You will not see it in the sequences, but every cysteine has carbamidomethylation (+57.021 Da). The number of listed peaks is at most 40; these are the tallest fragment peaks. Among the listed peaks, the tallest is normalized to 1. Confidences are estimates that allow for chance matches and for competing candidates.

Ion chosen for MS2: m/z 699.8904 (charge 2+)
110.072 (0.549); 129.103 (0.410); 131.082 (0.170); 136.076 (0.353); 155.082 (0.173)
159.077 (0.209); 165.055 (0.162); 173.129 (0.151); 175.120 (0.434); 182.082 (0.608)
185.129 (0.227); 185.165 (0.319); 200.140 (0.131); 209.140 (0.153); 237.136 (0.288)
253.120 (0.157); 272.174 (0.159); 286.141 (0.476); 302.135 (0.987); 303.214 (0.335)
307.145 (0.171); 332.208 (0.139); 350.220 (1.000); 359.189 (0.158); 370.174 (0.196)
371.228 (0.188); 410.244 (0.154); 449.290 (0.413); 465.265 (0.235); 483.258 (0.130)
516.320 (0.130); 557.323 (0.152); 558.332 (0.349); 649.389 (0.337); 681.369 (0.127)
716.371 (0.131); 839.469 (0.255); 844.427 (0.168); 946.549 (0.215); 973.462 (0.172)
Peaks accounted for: 182.08 y1 +Y | 253.12 y2 +A | 350.22 b3 +LVH | 449.29 b4 +V | 946.55 b9 | 332.21 b3-H2O | 465.27 b9-NH3++ | 185.17 a2 | 370.17 int PSAN | 483.26 int PSANI | 110.07 imm(H) | 136.08 imm(Y)
First choice: LVHVKPSANISAY
Estimated confidence: 0.90
Mods: none
Elemental formula: C64H103N17O18
Theoretical neutral mass: 1397.7667 Da
Bonds covered: 5 of 12
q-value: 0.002
Source protein: Uncharacterized protein (NCU00051, Q7RWS1)
Neutral mass: 1397.766 Da
Residues whose order the peaks leave open: L1-H3, K5-N9, I10-S11

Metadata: Species: Neurospora crassa. Sample conditions: strain: FGSC 2489; genotype: wild type; medium: Vogel's salts, pre-grown on 2% sucrose; treatment: D-xylose; dose: 2 mM; time: 2 minute. Digested with trypsin. These spectra were measured on Q Exactive.